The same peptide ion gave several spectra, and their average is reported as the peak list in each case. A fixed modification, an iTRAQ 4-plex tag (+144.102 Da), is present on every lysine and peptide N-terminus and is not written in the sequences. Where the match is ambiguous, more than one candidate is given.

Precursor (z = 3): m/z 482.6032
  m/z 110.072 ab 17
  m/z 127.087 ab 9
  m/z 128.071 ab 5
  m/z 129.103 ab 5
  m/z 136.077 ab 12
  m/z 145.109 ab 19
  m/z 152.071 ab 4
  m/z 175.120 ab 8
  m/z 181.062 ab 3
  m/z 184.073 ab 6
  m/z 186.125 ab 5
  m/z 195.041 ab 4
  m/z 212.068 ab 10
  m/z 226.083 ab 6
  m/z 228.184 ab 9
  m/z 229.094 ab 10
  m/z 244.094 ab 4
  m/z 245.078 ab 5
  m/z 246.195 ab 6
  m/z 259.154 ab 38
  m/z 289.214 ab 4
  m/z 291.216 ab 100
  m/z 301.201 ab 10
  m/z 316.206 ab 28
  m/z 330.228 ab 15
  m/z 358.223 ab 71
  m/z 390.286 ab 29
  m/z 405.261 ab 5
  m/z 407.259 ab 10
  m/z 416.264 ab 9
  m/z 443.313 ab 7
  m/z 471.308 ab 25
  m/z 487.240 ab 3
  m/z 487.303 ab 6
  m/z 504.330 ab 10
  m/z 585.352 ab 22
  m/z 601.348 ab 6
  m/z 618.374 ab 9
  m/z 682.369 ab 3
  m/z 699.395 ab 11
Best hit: NVINNENNVK
ID confidence: confident
Modified residues: only the fixed ones; Calculated monoisotopic mass: 1444.7878 Da; Share of listed intensity explained: 69%; Cleavages seen: 9 of 9; Residues the ladder does not order: none
Fragment ions:
  m/z 110.072 ab 17 annotation unknown
  m/z 127.087 ab 9 annotation unknown
  m/z 128.071 ab 5 annotation unknown
  m/z 129.103 ab 5 annotation unknown
  m/z 136.077 ab 12 annotation unknown
  m/z 145.109 ab 19 annotation cleaved tag
  m/z 152.071 ab 4 annotation unknown
  m/z 175.120 ab 8 annotation unknown
  m/z 181.062 ab 3 annotation unknown
  m/z 184.073 ab 6 annotation unknown
  m/z 186.125 ab 5 annotation unknown
  m/z 195.041 ab 4 annotation unknown
  m/z 212.068 ab 10 annotation unknown
  m/z 226.083 ab 6 annotation internal-NE-H2O
  m/z 228.184 ab 9 annotation unknown
  m/z 229.094 ab 10 annotation internal-NN
  m/z 244.094 ab 4 annotation internal-NE
  m/z 245.078 ab 5 annotation unknown
  m/z 246.195 ab 6 annotation unknown
  m/z 259.154 ab 38 annotation b1
  m/z 289.214 ab 4 annotation unknown
  m/z 291.216 ab 100 annotation y1
  m/z 301.201 ab 10 annotation unknown
  m/z 316.206 ab 28 annotation unknown
  m/z 330.228 ab 15 annotation a2
  m/z 358.223 ab 71 annotation b2
  m/z 390.286 ab 29 annotation y2
  m/z 405.261 ab 5 annotation unknown
  m/z 407.259 ab 10 annotation unknown
  m/z 416.264 ab 9 annotation unknown
  m/z 443.313 ab 7 annotation a3
  m/z 471.308 ab 25 annotation b3
  m/z 487.240 ab 3 annotation unknown
  m/z 487.303 ab 6 annotation y3-NH3
  m/z 504.330 ab 10 annotation y3
  m/z 585.352 ab 22 annotation b4
  m/z 601.348 ab 6 annotation y4-NH3
  m/z 618.374 ab 9 annotation y4
  m/z 682.369 ab 3 annotation b5-NH3
  m/z 699.395 ab 11 annotation b5

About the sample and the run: organism=Plasmodium falciparum. For these spectra the fragmentation method was HCD.